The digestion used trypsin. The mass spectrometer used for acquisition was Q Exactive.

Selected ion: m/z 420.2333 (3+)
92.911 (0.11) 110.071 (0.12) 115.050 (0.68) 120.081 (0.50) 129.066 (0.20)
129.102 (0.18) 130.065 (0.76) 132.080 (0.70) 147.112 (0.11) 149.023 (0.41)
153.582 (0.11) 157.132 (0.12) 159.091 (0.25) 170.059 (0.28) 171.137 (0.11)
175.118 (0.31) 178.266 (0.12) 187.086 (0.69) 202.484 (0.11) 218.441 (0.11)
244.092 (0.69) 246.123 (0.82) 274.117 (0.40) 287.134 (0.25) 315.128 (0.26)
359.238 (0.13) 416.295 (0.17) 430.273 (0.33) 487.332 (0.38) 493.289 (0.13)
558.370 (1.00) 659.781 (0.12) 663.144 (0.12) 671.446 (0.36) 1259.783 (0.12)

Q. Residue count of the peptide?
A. 12 residues in total.

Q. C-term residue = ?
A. K, lysine.

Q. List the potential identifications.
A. SWAGDALAALRK
Confidence: very strong, 99%

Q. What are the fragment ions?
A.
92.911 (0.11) [unknown] 110.071 (0.12) [unknown] 115.050 (0.68) [unknown] 120.081 (0.50) [unknown] 129.066 (0.20) [unknown]
129.102 (0.18) [y1-H2O] 130.065 (0.76) [unknown] 132.080 (0.70) [unknown] 147.112 (0.11) [y1] 149.023 (0.41) [unknown]
153.582 (0.11) [unknown] 157.132 (0.12) [unknown] 159.091 (0.25) [Imm-W] 170.059 (0.28) [unknown] 171.137 (0.11) [unknown]
175.118 (0.31) [unknown] 178.266 (0.12) [unknown] 187.086 (0.69) [unknown] 202.484 (0.11) [unknown] 218.441 (0.11) [unknown]
244.092 (0.69) [internal AGD] 246.123 (0.82) [a2] 274.117 (0.40) [b2] 287.134 (0.25) [unknown] 315.128 (0.26) [internal AGDA]
359.238 (0.13) [unknown] 416.295 (0.17) [y3] 430.273 (0.33) [unknown] 487.332 (0.38) [y4] 493.289 (0.13) [y10²⁺]
558.370 (1.00) [y5] 659.781 (0.12) [unknown] 663.144 (0.12) [unknown] 671.446 (0.36) [y6] 1259.783 (0.12) [unknown]

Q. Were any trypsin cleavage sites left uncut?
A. The missed-cleavage count is 1, with no cut after R11.

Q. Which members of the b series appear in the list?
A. b2.

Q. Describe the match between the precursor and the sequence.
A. Theoretical m/z 420.2349; mass error -3.9 ppm.